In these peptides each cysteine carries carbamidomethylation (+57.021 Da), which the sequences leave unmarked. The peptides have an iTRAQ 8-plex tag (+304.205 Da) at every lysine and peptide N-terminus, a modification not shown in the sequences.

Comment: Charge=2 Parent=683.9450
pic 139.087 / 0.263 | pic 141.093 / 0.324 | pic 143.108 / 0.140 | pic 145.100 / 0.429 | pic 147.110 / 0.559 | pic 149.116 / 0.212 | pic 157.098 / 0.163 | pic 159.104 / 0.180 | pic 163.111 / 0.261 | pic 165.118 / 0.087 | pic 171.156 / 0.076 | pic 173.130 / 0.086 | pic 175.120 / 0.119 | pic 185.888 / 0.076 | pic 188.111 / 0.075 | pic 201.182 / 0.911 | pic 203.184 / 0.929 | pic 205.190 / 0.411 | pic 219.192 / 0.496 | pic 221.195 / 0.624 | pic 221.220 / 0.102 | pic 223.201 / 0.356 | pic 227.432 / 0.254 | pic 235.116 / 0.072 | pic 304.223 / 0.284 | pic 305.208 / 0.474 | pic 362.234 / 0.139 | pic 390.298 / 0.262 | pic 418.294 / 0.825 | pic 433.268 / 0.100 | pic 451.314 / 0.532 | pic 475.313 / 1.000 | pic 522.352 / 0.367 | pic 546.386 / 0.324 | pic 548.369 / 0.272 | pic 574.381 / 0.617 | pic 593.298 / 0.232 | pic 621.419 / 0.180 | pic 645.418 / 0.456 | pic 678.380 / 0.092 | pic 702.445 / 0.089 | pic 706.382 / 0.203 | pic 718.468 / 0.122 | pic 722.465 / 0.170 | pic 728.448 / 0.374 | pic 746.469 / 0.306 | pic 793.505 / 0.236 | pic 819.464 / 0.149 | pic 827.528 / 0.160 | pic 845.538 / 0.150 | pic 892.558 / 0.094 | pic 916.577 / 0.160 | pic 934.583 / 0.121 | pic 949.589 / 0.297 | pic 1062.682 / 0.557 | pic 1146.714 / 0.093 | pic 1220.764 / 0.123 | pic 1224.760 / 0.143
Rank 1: LGVATVAK (99%)
Formula: C48[13C]14H111N15[15N]2O16
Monoisotopic mass: 1365.8805 Da
Explained intensity: 42%
Matched peaks:
305.21  tag ion
390.30  a1
418.29  b1
451.31  y1
475.31  b2
522.35  y2
546.39  a3
574.38  b3
621.42  y3
645.42  b4
718.47  a5
722.47  y4
728.45  b5-H2O
746.47  b5
793.51  y5
827.53  b6-H2O
845.54  b6
892.56  y6
916.58  b7
949.59  y7

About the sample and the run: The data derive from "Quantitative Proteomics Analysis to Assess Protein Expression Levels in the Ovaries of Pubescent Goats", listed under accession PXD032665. This one is from Capra hircus. Sample details: strain: Anhui white goat; material: ovary; itraq mix: prepubertal and pubertal ovaries. The proteins underwent trypsin digestion. Tandem mass spectra were obtained on Q Exactive HF.